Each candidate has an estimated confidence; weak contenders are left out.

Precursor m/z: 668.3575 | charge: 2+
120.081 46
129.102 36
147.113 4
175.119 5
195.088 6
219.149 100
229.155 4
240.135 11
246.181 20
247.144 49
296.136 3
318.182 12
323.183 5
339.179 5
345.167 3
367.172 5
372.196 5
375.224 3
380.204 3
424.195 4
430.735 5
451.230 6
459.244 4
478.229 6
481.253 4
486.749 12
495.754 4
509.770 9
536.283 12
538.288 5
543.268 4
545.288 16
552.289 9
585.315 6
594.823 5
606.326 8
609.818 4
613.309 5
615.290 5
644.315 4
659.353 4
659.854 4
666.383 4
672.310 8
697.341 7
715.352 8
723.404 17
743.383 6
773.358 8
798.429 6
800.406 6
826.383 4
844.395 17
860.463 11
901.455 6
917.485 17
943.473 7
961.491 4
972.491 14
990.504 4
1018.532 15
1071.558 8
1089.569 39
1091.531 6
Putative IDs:
1. FVATGHGKYEKV | near certain
Modifications: none | Error: +1.6 ppm | Bonds covered: 11 of 11 | From protein: Lymphocyte-specific protein 1 (LSP1, P33241) | Location: 320-331
Interpreted peaks: 246.181 [y2 +KV], 375.224 [y3 +E], 538.288 [y4 +Y], 666.383 [y5 +K], 723.404 [y6 +G], 860.463 [y7 +H], 430.735 [y7 2+], 917.485 [y8 +G], 459.244 [y8 2+], 1018.532 [y9 +T], 509.770 [y9 2+], 1089.569 [y10 +A], 545.288 [y10 2+], 594.823 [y11 2+ +V], 247.144 [b2 +FV], 318.182 [b3 +A], 613.309 [b6 +TGH], 798.429 [b8 +GK], 961.491 [b9 +Y], 481.253 [b9 2+], 609.818 [b11 2+ +EK], 229.155 [y2-NH3], 1071.558 [y10-H2O], 536.283 [y10-H2O 2+], 943.473 [b9-H2O], 219.149 [a2], 585.315 [a6], 659.353 [p-H2O 2+], 195.088 [GH internal], 296.136 [TGH internal], 323.183 [HGK internal], 367.172 [ATGH internal], 380.204 [GHGK internal], 478.229 [GKYE internal], 120.081 [F immonium], 659.854 [p-H2O 2+ isotope]

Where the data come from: Sample from Homo sapiens. Sample details: clinical group: histologically normal; time: adult; material: natural killer cells; extract: basic reversed-phase peptide fractionation; method: basic reversed-phase fractionation, LTQ Orbitrap Elite; fraction: 14. The fragmentation method was HCD.